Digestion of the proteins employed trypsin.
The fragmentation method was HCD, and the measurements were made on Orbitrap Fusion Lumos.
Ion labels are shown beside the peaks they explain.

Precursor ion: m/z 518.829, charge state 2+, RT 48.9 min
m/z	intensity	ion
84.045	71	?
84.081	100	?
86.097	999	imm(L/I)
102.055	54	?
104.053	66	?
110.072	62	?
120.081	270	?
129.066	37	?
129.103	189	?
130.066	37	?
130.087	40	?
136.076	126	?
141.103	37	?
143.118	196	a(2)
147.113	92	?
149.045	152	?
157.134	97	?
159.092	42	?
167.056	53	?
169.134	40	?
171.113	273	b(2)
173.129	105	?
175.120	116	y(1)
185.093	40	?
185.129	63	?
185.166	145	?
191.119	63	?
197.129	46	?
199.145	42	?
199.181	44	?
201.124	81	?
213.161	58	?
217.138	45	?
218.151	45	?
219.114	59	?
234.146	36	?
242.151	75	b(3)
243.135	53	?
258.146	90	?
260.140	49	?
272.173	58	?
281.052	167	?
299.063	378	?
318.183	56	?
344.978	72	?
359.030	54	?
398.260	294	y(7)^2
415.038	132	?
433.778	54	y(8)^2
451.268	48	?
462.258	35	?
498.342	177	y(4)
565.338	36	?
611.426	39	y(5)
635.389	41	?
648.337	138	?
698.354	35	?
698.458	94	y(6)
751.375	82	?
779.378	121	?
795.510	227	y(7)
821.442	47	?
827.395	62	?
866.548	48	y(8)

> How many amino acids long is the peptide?
It contains 10 residues.

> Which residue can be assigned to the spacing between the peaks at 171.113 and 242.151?
Delta = 71.038; match: alanine (A) (residue mass 71.037).

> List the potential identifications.
VAAPSLPILR
Estimated confidence: 0.99